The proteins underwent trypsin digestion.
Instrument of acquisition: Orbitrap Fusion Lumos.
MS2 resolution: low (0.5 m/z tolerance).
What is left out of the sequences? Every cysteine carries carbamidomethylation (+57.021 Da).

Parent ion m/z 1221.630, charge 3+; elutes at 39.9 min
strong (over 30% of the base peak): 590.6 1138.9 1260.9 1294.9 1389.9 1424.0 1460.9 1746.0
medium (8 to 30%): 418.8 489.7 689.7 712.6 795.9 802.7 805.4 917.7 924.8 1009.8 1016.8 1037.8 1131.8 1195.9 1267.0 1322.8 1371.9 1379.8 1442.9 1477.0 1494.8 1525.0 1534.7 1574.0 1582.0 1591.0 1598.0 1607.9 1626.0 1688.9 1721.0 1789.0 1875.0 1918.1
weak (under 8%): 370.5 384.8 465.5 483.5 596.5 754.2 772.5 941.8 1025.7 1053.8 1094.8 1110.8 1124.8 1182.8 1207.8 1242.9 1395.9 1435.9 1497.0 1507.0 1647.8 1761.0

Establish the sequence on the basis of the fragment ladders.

The neutral mass is 3661.868 Da for the 3+ precursor at m/z 1221.630.

The y ions, taken from the C-terminus, build up from water plus a proton (19.018):
y ion 489.7: +470.7 = a stretch of undetermined residues
y ion 590.6: +100.9 = T
y ion 689.7: +99.1 = V
y ion 802.7: +113.0 = L/I
y ion 917.7: +115.0 = D
y ion 1016.8: +99.1 = V
y ion 1131.8: +115.0 = D
y ion 1260.9: +129.1 = E
y ion 1389.9: +129.0 = E
y ion 1460.9: +71.0 = A
y ion 1574.0: +113.1 = L/I
y ion 1688.9: +114.9 = D
y ion 1746.0: +57.1 = G
y ion 1875.0: +129.0 = E
From the end of the y ladder to the whole peptide (MH+): 1787.9 = a stretch of undetermined residues

Stepping through the b ions from the N-terminus, beginning from a proton (1.007):
b ion 370.5: +369.5 = a stretch of undetermined residues
b ion 483.5: +113.0 = L/I
b ion 596.5: +113.0 = L/I
b ion 924.8: +328.3 = a stretch of undetermined residues
b ion 1037.8: +113.0 = L/I
b ion 1138.9: +101.1 = T
b ion 1195.9: +57.0 = G
b ion 1294.9: +99.0 = V
b ion 1424.0: +129.1 = E
b ion 1525.0: +101.0 = T
b ion 1626.0: +101.0 = T
b ion 1789.0: +163.0 = Y
b ion 1918.1: +129.1 = E

So far the sequence reads [gap 369.5]LL[gap 328.3]LTGVETTYEGDLAEEDVDLVT[gap 470.7], with masses in place of the unread parts. I and L are not distinguished.

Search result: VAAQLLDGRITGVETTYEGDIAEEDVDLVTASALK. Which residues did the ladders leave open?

- VAAQ: calculated 369.201, observed 369.5
- DGR: calculated 328.150, observed 328.3
- ASALK: calculated 470.285, observed 470.7
The peptide's calculated mass is 3661.857 Da.

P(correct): 0.99
Fragment assignments:
mz,ion
489.7,y5
590.6,y6
689.7,y7
802.7,y8
917.7,y9
1016.8,y10
1131.8,y11
1260.9,y12
1389.9,y13
1460.9,y14
1574.0,y15
1688.9,y16
1746.0,y17
1875.0,y18
1477.0,y28²⁺
1534.7,y29²⁺
1591.0,y30²⁺
1647.8,y31²⁺
370.5,b4
483.5,b5
596.5,b6
924.8,b9
1037.8,b10
1138.9,b11
1195.9,b12
1294.9,b13
1424.0,b14
712.6,b14²⁺
1525.0,b15
1626.0,b16
1789.0,b17
1918.1,b18
1242.9,y12-H2O
1371.9,y13-H2O
1442.9,y14-H2O
1582.0,y30-H2O²⁺
465.5,b5-H2O
1507.0,b15-H2O
1009.8,a10
1110.8,a11
1395.9,a14
1497.0,a15
1267.0,b24²⁺ or a13